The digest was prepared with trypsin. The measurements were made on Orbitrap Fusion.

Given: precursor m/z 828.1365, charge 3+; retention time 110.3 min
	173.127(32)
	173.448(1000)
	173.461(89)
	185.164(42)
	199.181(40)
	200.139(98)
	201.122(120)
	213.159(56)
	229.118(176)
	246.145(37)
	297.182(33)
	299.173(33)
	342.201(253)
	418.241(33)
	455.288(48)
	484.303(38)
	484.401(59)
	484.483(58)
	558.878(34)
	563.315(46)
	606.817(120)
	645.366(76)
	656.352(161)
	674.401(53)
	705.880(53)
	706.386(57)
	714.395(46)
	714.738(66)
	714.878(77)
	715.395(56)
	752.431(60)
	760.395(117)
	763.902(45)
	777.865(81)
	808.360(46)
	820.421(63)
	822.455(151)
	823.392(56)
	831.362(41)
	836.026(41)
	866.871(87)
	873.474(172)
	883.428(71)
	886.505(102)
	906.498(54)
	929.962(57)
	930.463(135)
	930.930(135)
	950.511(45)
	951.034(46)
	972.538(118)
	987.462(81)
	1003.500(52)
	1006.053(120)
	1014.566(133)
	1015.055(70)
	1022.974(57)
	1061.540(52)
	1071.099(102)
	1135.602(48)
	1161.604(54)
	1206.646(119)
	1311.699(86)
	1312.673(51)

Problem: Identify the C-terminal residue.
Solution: Lysine, symbol K.

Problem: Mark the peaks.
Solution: 418.24 y3 +RDK; 645.37 y5 +QV; 760.40 y6 +D; 873.47 y7 +I; 972.54 y8 +V; 1135.60 y9 +Y; 1206.65 y10 +A; 822.46 y14++; 886.51 y15++ +K; 1014.57 y17++ +QQ; 1071.10 y18++ +I; 229.12 b2 +DL; 342.20 b3 +L; 455.29 b4 +I; 674.40 b12++; 1006.05 y17-NH3++; 201.12 a2; 299.17 internal-VQA

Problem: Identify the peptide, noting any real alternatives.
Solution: DLLIQQKPLVQAYVIDQVRDK
Estimated probability: 99%

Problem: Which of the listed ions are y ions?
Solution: y3, y5, y6, y7, y8, y9, y10, y14, y15, y17 and y18.

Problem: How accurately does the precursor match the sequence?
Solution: The theoretical value, m/z 828.1391, yields a relative error of -3.2 ppm.

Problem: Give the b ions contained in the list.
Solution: b2, b3, b4 and b12.

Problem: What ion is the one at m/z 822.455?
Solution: The ion at m/z 822.455 is y14++, corresponding to the last 14 residues (PLVQAYVIDQVRDK), charge 2+.